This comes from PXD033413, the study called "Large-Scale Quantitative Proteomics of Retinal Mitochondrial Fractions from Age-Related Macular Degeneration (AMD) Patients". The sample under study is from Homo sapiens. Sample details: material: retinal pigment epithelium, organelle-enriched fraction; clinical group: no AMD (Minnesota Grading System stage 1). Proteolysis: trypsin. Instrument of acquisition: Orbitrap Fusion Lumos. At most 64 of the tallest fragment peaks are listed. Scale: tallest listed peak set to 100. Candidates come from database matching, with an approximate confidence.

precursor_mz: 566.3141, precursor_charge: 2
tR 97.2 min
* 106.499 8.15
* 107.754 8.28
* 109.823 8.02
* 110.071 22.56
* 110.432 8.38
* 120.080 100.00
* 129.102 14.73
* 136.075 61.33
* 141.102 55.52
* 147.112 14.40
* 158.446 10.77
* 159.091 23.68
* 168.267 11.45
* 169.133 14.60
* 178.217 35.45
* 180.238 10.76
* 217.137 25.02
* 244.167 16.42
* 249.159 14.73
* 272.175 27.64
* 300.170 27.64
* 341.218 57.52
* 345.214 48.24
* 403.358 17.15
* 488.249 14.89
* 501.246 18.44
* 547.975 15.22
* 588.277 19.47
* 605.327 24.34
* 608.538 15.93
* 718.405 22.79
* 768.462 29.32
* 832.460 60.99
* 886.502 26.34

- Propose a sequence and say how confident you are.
  LWNLLM(ox)PTK
Probability: 99%

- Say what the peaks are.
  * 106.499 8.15 ?
* 107.754 8.28 ?
* 109.823 8.02 ?
* 110.071 22.56 ?
* 110.432 8.38 ?
* 120.080 100.00 ?
* 129.102 14.73 y(1)-18
* 136.075 61.33 ?
* 141.102 55.52 ?
* 147.112 14.40 y(1)
* 158.446 10.77 ?
* 159.091 23.68 immonium W
* 168.267 11.45 ?
* 169.133 14.60 ?
* 178.217 35.45 ?
* 180.238 10.76 ?
* 217.137 25.02 ?
* 244.167 16.42 ?
* 249.159 14.73 ?
* 272.175 27.64 a(2)
* 300.170 27.64 b(2)
* 341.218 57.52 internal NLL
* 345.214 48.24 y(3)
* 403.358 17.15 ?
* 488.249 14.89 internal NLLM(ox)
* 501.246 18.44 ?
* 547.975 15.22 ?
* 588.277 19.47 ?
* 605.327 24.34 y(5)
* 608.538 15.93 ?
* 718.405 22.79 y(6)
* 768.462 29.32 y(7)-64
* 832.460 60.99 y(7)
* 886.502 26.34 ?

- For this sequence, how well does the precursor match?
  Referenced to the computed m/z of 566.3152, the error is -1.9 ppm.